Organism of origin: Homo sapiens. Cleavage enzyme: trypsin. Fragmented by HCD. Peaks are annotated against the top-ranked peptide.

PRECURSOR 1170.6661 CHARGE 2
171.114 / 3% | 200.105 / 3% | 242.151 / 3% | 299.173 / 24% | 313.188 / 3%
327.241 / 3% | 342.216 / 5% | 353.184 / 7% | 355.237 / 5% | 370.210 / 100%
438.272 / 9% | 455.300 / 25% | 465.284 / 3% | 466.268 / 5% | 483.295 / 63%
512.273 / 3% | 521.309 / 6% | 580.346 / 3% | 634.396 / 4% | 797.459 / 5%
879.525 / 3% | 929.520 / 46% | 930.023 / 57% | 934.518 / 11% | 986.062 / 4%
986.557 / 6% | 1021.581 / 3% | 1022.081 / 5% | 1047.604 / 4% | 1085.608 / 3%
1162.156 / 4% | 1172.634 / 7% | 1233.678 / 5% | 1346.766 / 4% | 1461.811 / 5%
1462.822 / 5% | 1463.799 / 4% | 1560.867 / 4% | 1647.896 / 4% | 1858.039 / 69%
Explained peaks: 521.309 y4, 634.396 y5, 797.459 y6, 934.518 y7, 1047.604 y8, 1233.678 y9, 1346.766 y10, 1560.867 y12, 1647.896 y13, 1858.039 y15, 929.520 y15++, 986.062 y16++, 1021.581 y17++, 1085.608 y18++, 171.114 b2, 299.173 b3, 370.210 b4, 483.295 b5, 580.346 b6, 879.525 b9, 353.184 b4-NH3, 465.284 b5-H2O, 466.268 b5-NH3, 342.216 a4, 455.300 a5, 1162.156 parent-NH3++, 200.105 int(QA), 242.151 int(LQ), 313.188 int(LQA), 512.273 int(PLSVD), 930.023 y15++ isotope, 986.557 y16++ isotope, 1022.081 y17++ isotope
Call: GLQAIPLSVDLWIHYINFLK, probability 0.99
Calculated mass: 2339.3042 Da; Intensity explained: 93%; Bond coverage: 15 of 19; Protein: Pre-mRNA-processing factor 39 (PRPF39, Q86UA1); Organism: Homo sapiens; Neutral mass: 2339.318 Da; Order not shown by the fragments: G1-L2, N17-K20